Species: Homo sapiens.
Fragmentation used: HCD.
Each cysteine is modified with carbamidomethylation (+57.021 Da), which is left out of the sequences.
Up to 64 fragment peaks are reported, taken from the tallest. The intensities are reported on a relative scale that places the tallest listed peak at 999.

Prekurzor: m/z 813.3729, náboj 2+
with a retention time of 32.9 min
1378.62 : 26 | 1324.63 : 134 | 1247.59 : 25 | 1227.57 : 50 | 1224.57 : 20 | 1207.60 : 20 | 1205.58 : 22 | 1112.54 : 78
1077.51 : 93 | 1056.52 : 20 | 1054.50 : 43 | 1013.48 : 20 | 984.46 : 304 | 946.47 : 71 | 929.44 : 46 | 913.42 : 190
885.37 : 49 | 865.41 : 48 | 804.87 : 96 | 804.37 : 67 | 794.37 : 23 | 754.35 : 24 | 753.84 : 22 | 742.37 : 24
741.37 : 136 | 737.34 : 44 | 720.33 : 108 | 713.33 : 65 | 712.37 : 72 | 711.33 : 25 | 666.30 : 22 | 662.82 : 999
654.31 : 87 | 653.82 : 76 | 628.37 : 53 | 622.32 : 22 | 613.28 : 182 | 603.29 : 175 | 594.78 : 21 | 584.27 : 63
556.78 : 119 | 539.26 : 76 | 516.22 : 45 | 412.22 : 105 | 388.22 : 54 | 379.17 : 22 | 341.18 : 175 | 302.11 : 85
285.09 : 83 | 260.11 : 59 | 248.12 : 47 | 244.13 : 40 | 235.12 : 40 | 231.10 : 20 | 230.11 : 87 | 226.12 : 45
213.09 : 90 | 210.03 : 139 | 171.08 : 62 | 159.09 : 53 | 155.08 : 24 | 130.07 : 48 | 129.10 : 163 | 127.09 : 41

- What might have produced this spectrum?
  1. WDPDKAGDKPHMQT (confidence 0.99)

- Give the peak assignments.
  {"662.82": "y12^2", "984.46": "y9", "913.42": "y8", "613.28": "y5", "341.18": "internal PDK", "741.37": "y6", "1324.63": "y12", "556.78": "y10^2", "720.33": "y13^2", "412.22": "internal PDKA", "804.87": "p-17^2", "213.09": "internal DP", "230.11": "y2-18", "654.31": "y12-17^2", "302.11": "b2", "1112.54": "y10", "653.82": "y12-18^2", "804.37": "p-18^2", "713.33": "b6", "584.27": "internal PDKAGD", "260.11": "internal MQ", "159.09": "immonium W", "1227.57": "y11", "885.37": "b8", "248.12": "y2", "516.22": "y4", "235.12": "internal PH", "244.13": "internal DK", "1378.62": "b12", "711.33": "y13-18^2", "1247.59": "b11", "753.84": "b13^2", "379.17": "y3", "1013.48": "b9", "231.10": "y2-17"}

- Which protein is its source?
  Succinate dehydrogenase [ubiquinone] iron-sulfur subunit, mitochondrial (SDHB, P21912), residues 47 to 60.

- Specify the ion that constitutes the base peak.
  The peak at m/z 662.82 belongs to y12^2, i.e. the last 12 residues (PDKAGDKPHMQT), charge 2+.

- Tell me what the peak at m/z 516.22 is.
  Ion: y4. m/z: 516.22. Corresponds to the last 4 residues (HMQT), charge 1+.